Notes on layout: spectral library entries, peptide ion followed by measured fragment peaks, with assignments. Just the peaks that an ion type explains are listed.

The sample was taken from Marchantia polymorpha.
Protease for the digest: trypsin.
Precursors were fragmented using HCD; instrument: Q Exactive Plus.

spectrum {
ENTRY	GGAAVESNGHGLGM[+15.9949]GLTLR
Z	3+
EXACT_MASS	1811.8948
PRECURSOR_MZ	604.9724
102.0552, 356 [imm. E]
110.0713, 591 [imm. H]
158.0923, 159 [a3]
175.1187, 798 [y1]
186.0867, 999 [b3]
229.1287, 334 [a4]
257.1222, 731 [b4]
535.7904, 230 [y10 2+]
656.3185, 361 [y13-NH3 2+]
664.8359, 318 [y13 2+]
697.3615, 292 [y14-CH4SO 2+]
720.3495, 433 [y14-H2O 2+]
729.3572, 680 [y14 2+]
746.8948, 316 [y15-CH4SO 2+]
763.4080, 191 [y7]
769.8879, 156 [y15-H2O 2+]
778.8981, 728 [y15 2+]
814.4071, 187 [y16 2+]
869.5103, 258 [y9-CH4SO]
933.5067, 344 [y9]
}
Est. probability: 0.99

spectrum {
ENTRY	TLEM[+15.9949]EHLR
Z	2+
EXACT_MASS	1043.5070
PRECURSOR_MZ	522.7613
102.0554, 25 [imm. E]
104.0533, 16 [imm. M]
110.0715, 91 [imm. H]
158.0923, 14 [y1-NH3]
175.1188, 150 [y1]
187.1439, 999 [a2]
197.1282, 16 [b2-H2O]
215.1387, 275 [b2]
243.1339, 19 [internal LE]
259.0750, 20 [internal EM[+15.9949]-H2O]
277.0848, 26 [internal EM[+15.9949]]
288.2028, 78 [y2]
319.1740, 18 [y5-CH4SO 2+]
326.1692, 13 [b3-H2O]
344.1816, 35 [b3]
351.1734, 50 [y5 2+]
383.6956, 50 [y6-CH4SO 2+]
406.6893, 167 [y6-H2O 2+]
415.6932, 108 [y6 2+]
425.2610, 96 [y3]
440.2393, 55 [y7-CH4SO 2+]
472.2362, 125 [y7 2+]
490.7612, 91 [prec-CH4SO 2+]
513.7527, 38 [prec-H2O 2+]
536.2924, 14 [y4-H2O]
554.3038, 94 [y4]
637.3408, 120 [y5-CH4SO]
701.3385, 123 [y5]
757.3167, 19 [b6]
766.3834, 362 [y6-CH4SO]
812.3690, 46 [y6-H2O]
830.3806, 358 [y6]
879.4622, 15 [y7-CH4SO]
943.4595, 15 [y7]
}
Est. probability: 0.99

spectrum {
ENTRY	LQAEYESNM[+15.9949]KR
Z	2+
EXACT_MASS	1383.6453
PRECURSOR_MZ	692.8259
136.0751, 86 [imm. Y]
175.1180, 392 [y1]
200.1015, 94 [internal QA]
214.1539, 69 [a2]
225.1225, 251 [b2-NH3]
242.1495, 982 [b2]
293.1105, 71 [internal EY]
313.1869, 326 [b3]
472.2138, 87 [y7 2+]
572.2553, 385 [y9 2+]
587.3228, 161 [y5-CH4SO]
605.2850, 79 [b5]
627.2767, 144 [y10-H2O 2+]
627.7748, 203 [y10-NH3 2+]
636.2853, 267 [y10 2+]
651.3188, 235 [y5]
660.8313, 375 [prec-CH4SO 2+]
683.8228, 186 [prec-H2O 2+]
716.3679, 112 [y6-CH4SO]
780.3593, 288 [y6]
879.4291, 214 [y7-CH4SO]
943.4352, 424 [y7]
1008.4666, 192 [y8-CH4SO]
1072.4630, 300 [y8]
1079.5081, 621 [y9-CH4SO]
1143.5056, 999 [y9]
}
Est. probability: 0.90

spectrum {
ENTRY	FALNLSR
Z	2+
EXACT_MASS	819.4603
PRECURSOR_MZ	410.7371
120.0806, 999 [imm. F]
157.1333, 40 [internal AL-CO]
158.0921, 32 [y1-NH3]
175.1183, 128 [y1]
185.1269, 37 [internal AL]
191.1170, 393 [a2]
219.1123, 232 [b2]
228.1328, 46 [internal LN]
262.1499, 58 [y2]
301.6840, 33 [y5 2+]
375.2328, 68 [y3]
489.2759, 280 [y4]
602.3608, 551 [y5]
673.3957, 274 [y6]
}
Est. probability: 0.99

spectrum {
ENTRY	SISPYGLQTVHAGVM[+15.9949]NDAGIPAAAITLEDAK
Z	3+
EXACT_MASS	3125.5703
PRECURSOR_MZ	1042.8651
129.1018, 32 [y1-H2O]
136.0756, 71 [imm. Y]
141.1017, 29 [internal PA-CO]
169.0966, 60 [internal PA]
173.1280, 203 [a2]
185.0914, 53 [internal SP]
201.1228, 160 [b2]
218.1500, 43 [y2]
233.1274, 60 [internal PY-CO]
240.1336, 48 [internal PAA]
261.1223, 35 [internal PY]
288.1545, 73 [b3]
311.1702, 62 [internal PAAA]
318.1436, 53 [internal PYG]
333.1756, 30 [y3]
348.1545, 32 [internal SPY]
424.2536, 44 [internal PAAAI]
431.2292, 33 [internal PYGL]
462.2218, 23 [y4]
525.3010, 32 [internal PAAAIT]
550.3021, 199 [y11 2+]
559.2858, 40 [internal PYGLQ]
575.3022, 47 [y5]
587.2848, 25 [b6-H2O]
676.3527, 103 [y6]
772.4047, 24 [y7-NH3]
789.4329, 56 [y7]
860.4715, 68 [y8]
931.5119, 85 [y9]
948.9496, 58 [b19-H2O 2+]
957.9541, 36 [b19 2+]
1002.5424, 50 [y10]
1005.4821, 24 [b20-H2O 2+]
1041.0105, 28 [y21 2+]
1081.5775, 30 [y11-H2O]
1099.5963, 999 [y11]
1269.7019, 79 [y13]
1290.1707, 37 [y26 2+]
1340.7455, 34 [y14]
1420.2104, 29 [y28 2+]
1420.7225, 61 [y28 2+ isotope]
1463.7310, 24 [y29 2+]
}
Est. probability: 0.99